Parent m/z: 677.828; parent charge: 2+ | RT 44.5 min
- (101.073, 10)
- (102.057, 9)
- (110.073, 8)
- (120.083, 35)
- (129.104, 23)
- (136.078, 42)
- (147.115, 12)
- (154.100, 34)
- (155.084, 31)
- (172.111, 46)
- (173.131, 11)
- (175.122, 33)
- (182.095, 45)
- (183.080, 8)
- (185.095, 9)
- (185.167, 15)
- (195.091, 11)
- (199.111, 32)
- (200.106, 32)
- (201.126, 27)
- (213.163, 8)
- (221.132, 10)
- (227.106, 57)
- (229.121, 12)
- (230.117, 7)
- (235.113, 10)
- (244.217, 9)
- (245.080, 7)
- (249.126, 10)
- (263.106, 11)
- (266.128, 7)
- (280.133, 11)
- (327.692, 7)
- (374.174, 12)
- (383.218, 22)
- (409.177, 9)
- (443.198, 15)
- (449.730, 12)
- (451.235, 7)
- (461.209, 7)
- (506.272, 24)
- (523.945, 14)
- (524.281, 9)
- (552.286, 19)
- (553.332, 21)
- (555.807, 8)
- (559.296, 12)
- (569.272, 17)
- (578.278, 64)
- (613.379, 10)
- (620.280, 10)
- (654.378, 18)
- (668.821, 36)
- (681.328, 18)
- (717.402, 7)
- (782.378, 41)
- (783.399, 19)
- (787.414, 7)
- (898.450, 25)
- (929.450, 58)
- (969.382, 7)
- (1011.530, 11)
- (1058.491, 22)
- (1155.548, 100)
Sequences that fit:
1) QAPEFTETFER 99%
Mods: none
Elemental formula: C60H87N15O21
Intensity explained: 57%
Fragment ions: 101.073 (a(1)), 102.057 (immonium E), 120.083 (immonium F), 172.111 (a(2)), 175.122 (y(1)), 182.095 (b(2)-H2O), 183.080 (b(2)-NH3), 199.111 (PE-CO internal), 200.106 (b(2)), 221.132 (FT-CO internal), 227.106 (PE internal), 249.126 (FT internal), 280.133 (b(3)-NH3), 374.174 (PEF internal), 409.177 (b(4)-NH3), 451.235 (y(3)), 552.286 (y(4)), 569.272 (y(9)-H2O++), 578.278 (y(9)++), 668.821 (precursor-H2O++), 681.328 (y(5)), 782.378 (y(6)), 929.450 (y(7)), 1058.491 (y(8)), 1155.548 (y(9))

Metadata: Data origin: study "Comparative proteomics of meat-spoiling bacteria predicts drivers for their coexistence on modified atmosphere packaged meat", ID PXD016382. The sample: material: bacterial cells; medium: meat simulation medium; time: exponential growth phase. The sample was digested using trypsin. Which instrument and fragmentation? Q Exactive HF-X and HCD.